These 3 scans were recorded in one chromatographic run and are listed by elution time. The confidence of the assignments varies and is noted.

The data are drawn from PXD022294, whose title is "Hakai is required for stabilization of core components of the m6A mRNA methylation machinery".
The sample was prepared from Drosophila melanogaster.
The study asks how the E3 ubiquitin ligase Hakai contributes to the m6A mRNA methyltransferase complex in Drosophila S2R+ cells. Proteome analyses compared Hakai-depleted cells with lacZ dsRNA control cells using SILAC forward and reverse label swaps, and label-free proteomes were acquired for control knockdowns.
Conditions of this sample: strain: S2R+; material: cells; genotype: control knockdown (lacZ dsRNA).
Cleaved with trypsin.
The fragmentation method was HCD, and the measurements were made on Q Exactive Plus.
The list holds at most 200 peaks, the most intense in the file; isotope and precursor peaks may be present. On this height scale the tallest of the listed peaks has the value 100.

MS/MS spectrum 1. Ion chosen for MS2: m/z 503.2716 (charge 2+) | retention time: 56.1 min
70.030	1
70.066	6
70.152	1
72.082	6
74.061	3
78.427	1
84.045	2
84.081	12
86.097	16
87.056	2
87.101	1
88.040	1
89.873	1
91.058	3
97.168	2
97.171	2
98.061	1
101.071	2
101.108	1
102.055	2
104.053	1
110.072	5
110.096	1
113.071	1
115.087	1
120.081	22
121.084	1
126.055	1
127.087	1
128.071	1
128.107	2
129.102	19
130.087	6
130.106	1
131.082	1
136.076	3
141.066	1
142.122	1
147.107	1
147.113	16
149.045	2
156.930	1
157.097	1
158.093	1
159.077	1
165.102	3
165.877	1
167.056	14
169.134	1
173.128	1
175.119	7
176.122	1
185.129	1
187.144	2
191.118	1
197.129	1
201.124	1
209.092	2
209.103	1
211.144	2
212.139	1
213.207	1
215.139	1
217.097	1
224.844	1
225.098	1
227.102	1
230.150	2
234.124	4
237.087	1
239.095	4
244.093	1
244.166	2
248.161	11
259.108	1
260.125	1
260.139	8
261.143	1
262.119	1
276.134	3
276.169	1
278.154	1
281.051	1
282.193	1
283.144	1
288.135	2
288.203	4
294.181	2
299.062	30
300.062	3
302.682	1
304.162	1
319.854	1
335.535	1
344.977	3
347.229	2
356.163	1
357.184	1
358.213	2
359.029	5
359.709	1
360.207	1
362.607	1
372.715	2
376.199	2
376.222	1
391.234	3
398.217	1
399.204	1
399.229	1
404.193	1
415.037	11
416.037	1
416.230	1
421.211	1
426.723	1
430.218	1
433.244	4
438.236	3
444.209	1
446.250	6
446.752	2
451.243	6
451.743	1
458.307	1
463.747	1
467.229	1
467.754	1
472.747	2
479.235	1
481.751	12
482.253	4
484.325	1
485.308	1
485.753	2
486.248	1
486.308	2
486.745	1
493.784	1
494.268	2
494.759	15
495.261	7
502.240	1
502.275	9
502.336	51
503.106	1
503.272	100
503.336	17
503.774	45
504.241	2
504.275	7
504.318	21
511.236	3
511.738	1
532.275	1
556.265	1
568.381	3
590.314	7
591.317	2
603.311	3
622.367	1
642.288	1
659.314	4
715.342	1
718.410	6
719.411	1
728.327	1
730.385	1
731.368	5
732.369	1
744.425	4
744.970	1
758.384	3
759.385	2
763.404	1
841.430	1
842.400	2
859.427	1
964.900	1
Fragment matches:
147.113	y1
248.161	y2
347.229	y3
590.314	y5
718.410	y6
359.709	y6²⁺
433.244	y7²⁺
141.066	b1
288.135	b2
416.230	b3
659.314	b5
758.384	b6
859.427	b7
430.218	b7²⁺
129.102	y1-H2O
130.087	y1-NH3
230.150	y2-H2O
398.217	b3-H2O
399.204	b3-NH3
642.288	b5-NH3
842.400	b7-NH3
421.211	b7-H2O²⁺
113.071	a1
260.139	a2
730.385	a6
494.268	parent-H2O²⁺
494.759	parent-NH3²⁺
503.272	parent²⁺
444.209	internal NEVT
72.082	immonium V
74.061	immonium T
84.045	immonium E-H2O
84.081	immonium K-NH3
87.056	immonium N
101.108	immonium K
102.055	immonium E
120.081	immonium F
121.084	immonium F+i
130.106	y1-H2O+i
261.143	a2+i
360.207	y6²⁺+i
495.261	parent-NH3²⁺+i
503.774	parent²⁺+i
504.275	parent²⁺+2i
591.317	y5+i
719.411	y6+i
759.385	b6+i
Putative peptide: [Delta:H(2)C(2)]-NFKNEVTK
Confidence in the match: fairly confident
Lower-ranked matches: none

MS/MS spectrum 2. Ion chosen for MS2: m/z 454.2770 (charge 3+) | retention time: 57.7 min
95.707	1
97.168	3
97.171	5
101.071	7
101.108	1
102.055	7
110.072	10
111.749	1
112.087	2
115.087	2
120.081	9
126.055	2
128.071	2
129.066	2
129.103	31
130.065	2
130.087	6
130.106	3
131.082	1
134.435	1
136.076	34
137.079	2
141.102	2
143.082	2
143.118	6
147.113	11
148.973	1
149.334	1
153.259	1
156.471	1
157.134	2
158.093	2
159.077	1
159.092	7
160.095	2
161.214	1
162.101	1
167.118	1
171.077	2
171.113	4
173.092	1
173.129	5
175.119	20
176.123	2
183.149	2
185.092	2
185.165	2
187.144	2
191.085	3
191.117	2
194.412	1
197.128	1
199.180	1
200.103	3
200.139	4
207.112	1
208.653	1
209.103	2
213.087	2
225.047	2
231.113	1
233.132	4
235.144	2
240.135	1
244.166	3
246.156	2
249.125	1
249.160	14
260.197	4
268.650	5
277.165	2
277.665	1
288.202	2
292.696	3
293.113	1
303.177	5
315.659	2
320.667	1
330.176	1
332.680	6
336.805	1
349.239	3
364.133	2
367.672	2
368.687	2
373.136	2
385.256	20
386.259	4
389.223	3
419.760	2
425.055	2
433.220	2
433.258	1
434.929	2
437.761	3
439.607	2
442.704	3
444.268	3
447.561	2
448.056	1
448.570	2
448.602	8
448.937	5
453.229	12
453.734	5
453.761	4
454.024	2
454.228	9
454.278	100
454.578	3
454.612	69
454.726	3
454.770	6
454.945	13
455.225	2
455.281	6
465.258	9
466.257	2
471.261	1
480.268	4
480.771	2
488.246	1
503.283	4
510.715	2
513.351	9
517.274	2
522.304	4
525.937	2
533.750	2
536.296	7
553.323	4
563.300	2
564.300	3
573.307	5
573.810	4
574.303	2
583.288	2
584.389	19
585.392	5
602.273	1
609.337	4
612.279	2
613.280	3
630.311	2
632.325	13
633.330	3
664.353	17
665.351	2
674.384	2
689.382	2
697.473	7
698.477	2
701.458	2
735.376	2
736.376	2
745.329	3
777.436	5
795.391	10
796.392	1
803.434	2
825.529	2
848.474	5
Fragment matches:
175.119	y1
288.202	y2
385.256	y3
513.351	y4
584.389	y5
292.696	y5²⁺
697.473	y6
349.239	y6²⁺
825.529	y7
465.258	b4
233.132	b4²⁺
536.296	b5
268.650	b5²⁺
664.353	b6
332.680	b6²⁺
777.436	b7
389.223	b7²⁺
848.474	b8
158.093	y1-NH3
448.602	parent-NH3³⁺
454.278	parent³⁺
609.337	internal PQAQIA
101.071	immonium Q
101.108	immonium K
112.087	immonium R-NH3
176.123	y1+i
386.259	y3+i
448.937	parent-NH3³⁺+i
454.612	parent³⁺+i
454.945	parent³⁺+2i
455.281	parent³⁺+3i
466.257	b4+i
585.392	y5+i
665.351	b6+i
698.477	y6+i
Putative peptide: [Delta:H(2)C(2)]-RGPQAQIAKPIR
Confidence in the match: leaning
Lower-ranked matches: none

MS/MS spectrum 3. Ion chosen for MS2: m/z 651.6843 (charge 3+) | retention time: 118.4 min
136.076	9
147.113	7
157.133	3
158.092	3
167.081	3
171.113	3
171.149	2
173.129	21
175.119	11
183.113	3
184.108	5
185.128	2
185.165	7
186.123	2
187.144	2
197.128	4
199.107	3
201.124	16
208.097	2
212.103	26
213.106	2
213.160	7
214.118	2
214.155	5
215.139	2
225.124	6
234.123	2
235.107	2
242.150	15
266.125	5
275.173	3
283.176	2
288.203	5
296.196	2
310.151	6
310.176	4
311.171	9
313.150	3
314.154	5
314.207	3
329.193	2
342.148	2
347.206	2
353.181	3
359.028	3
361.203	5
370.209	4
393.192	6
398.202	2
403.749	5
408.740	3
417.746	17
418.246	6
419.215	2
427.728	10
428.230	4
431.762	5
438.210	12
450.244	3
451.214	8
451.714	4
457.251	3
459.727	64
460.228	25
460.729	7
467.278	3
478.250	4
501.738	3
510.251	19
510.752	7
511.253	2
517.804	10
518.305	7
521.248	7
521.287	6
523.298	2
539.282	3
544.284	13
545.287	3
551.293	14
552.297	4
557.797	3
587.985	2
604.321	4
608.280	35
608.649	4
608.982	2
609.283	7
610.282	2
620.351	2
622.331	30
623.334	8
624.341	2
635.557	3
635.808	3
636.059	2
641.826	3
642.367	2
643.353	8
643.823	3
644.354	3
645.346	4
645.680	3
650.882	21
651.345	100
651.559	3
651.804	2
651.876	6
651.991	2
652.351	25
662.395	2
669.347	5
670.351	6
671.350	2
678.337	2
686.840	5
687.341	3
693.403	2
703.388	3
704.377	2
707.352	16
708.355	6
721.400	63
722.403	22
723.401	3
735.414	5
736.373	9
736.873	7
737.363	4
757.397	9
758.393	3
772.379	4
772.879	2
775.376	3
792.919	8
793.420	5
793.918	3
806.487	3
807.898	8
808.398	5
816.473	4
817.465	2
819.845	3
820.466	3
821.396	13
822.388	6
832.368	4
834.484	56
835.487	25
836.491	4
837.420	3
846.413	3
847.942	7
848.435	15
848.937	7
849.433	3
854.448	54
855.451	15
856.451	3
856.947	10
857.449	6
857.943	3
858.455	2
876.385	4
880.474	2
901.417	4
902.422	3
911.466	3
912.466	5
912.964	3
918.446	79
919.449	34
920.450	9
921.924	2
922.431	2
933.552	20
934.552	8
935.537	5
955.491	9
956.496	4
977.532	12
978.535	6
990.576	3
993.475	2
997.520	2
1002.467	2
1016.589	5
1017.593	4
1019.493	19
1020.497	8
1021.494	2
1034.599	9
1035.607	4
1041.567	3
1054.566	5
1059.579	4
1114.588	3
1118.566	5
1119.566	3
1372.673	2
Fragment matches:
175.119	y1
393.192	y3
521.248	y4
608.280	y5
707.352	y6
821.396	y7
918.446	y8
459.727	y8²⁺
1019.493	y9
510.251	y9²⁺
1118.566	y10
310.151	b3
438.210	b4
551.293	b5
622.331	b6
721.400	b7
361.203	b7²⁺
834.484	b8
417.746	b8²⁺
933.552	b9
467.278	b9²⁺
1034.599	b10
517.804	b10²⁺
158.092	y1-NH3
329.193	y3-CH4SO
457.251	y4-CH4SO
544.284	y5-CH4SO
643.353	y6-CH4SO
757.397	y7-CH4SO
854.448	y8-CH4SO
901.417	y8-NH3
427.728	y8-CH4SO²⁺
451.214	y8-NH3²⁺
955.491	y9-CH4SO
1002.467	y9-NH3
478.250	y9-CH4SO²⁺
501.738	y9-NH3²⁺
1054.566	y10-CH4SO
604.321	b6-H2O
703.388	b7-H2O
704.377	b7-NH3
816.473	b8-H2O
817.465	b8-NH3
408.740	b8-H2O²⁺
1016.589	b10-H2O
523.298	a5
693.403	a7
806.487	a8
645.346	parent-H2O³⁺
157.133	internal LA-CO
171.113	internal AV
173.129	internal VT-CO
183.113	internal VT-H2O
184.108	internal PN-CO
185.128	internal LA
185.165	internal VL-CO
186.123	internal NV-CO
199.107	internal TP
201.124	internal VT
212.103	internal PN
213.160	internal VL
214.118	internal NV
214.155	internal QL-CO
242.150	internal QL
266.125	internal HQ
296.196	internal LVT-H2O
311.171	internal PNV
313.150	internal TPN
314.207	internal LVT
398.202	internal PNVS
450.244	internal AHQL
213.106	internal PN+i
418.246	b8²⁺+i
428.230	y8-CH4SO²⁺+i
451.714	y8-NH3²⁺+i
460.228	y8²⁺+i
460.729	y8²⁺+2i
510.752	y9²⁺+i
511.253	y9²⁺+2i
518.305	b10²⁺+i
545.287	y5-CH4SO+i
552.297	b5+i
609.283	y5+i
610.282	y5+2i
623.334	b6+i
624.341	b6+2i
644.354	y6-CH4SO+i
645.680	parent-H2O³⁺+i
708.355	y6+i
722.403	b7+i
723.401	b7+2i
758.393	y7-CH4SO+i
835.487	b8+i
836.491	b8+2i
855.451	y8-CH4SO+i
856.451	y8-CH4SO+2i
902.422	y8-NH3+i
919.449	y8+i
920.450	y8+2i
934.552	b9+i
956.496	y9-CH4SO+i
1017.593	b10-H2O+i
1020.497	y9+i
1021.494	y9+2i
1035.607	b10+i
1119.566	y10+i
Putative peptide: TAHQLAVLVTPNVSQAM[Oxidation]R picked at isotope +1
Confidence in the match: confident
Lower-ranked matches: none